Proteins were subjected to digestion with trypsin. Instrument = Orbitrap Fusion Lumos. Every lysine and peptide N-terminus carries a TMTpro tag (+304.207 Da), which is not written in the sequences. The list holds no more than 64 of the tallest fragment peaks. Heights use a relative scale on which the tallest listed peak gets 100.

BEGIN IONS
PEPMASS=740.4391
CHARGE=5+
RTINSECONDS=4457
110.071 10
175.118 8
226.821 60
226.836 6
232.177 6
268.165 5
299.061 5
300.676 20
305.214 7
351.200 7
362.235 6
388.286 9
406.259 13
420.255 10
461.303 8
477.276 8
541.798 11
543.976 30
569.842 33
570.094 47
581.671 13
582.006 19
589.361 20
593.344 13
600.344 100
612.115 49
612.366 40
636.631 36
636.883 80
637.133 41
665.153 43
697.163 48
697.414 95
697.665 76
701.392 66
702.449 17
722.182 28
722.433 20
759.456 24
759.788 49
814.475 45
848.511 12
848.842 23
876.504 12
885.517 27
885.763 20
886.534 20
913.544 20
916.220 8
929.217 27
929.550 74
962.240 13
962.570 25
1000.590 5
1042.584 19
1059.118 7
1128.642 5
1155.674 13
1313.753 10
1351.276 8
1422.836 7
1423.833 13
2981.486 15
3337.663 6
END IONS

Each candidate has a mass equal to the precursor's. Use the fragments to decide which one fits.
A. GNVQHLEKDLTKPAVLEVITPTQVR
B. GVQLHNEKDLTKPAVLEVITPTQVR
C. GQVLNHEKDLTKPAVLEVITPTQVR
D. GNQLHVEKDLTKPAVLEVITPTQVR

Option B. Matched ions (b and y): 19 for A, 23 for B, 21 for C and 19 for D.

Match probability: 99%
Labelled peaks:
175.118,y1
600.344,y5
300.676,y5 2+
701.392,y6
351.200,y6 2+
814.475,y7
913.544,y8
1042.584,y9
1155.674,y10
1422.836,y13
362.235,b1
461.303,b2
589.361,b3
702.449,b4
420.255,b5 2+
477.276,b6 2+
541.798,b7 2+
543.976,b9 3+
581.671,b10 3+
759.456,b12 3+
848.511,b15 3+
929.217,b17 3+
962.240,b18 3+
268.165,int. PAV
110.071,Imm-H
305.214,cleaved tag
582.006,b10 3+ isotope
759.788,b12 3+ isotope
848.842,b15 3+ isotope
929.550,b17 3+ isotope
962.570,b18 3+ isotope
1423.833,y13 isotope